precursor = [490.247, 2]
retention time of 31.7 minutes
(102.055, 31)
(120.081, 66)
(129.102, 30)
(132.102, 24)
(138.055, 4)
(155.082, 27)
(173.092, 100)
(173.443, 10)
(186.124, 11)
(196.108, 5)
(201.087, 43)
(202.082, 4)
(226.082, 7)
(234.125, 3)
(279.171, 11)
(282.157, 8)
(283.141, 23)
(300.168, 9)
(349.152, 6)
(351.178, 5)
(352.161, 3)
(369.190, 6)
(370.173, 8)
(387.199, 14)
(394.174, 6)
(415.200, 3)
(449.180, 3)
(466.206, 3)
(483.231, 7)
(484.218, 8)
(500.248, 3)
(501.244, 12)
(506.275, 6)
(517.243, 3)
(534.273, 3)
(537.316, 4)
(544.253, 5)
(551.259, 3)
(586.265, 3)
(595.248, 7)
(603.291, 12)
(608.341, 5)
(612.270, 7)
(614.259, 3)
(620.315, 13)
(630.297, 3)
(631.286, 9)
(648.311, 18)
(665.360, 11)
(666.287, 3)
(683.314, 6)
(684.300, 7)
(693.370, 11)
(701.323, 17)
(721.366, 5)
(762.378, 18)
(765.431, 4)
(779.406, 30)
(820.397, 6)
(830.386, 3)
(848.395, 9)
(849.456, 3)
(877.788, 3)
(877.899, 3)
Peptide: AENGKSNFL (99%)
PTMs: none | Elemental formula: C42H66N12O15 | Backbone bonds with an ion: 6 of 8 | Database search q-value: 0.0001 | Organism: Homo sapiens | Observed mass: 978.479 Da | Order taken from the database: A1-E2, S6-N7
Fragment matches: immonium E = 102.055, immonium F = 120.081, y1 = 132.102, a2 = 173.092, internal-GK = 186.124, b2 = 201.087, internal-SN = 202.082, y2 = 279.171, internal-NGK = 300.168, internal-SNF = 349.152, internal-NGKS = 387.199, b5 = 500.248, y5 = 608.341, y6 = 665.360, b7-H2O = 683.314, b7-NH3 = 684.300, b7 = 701.323, y7-NH3 = 762.378, y7 = 779.406, a8 = 820.397, b8-H2O = 830.386, b8 = 848.395

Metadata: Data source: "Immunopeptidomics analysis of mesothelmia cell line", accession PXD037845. The origin of the sample is Homo sapiens. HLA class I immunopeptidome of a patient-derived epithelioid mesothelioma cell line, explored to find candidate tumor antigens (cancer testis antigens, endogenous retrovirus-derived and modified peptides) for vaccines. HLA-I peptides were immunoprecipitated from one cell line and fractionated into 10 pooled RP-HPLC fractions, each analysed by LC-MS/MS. These are peptides measured without any protease digest. MS instrument: Orbitrap Fusion.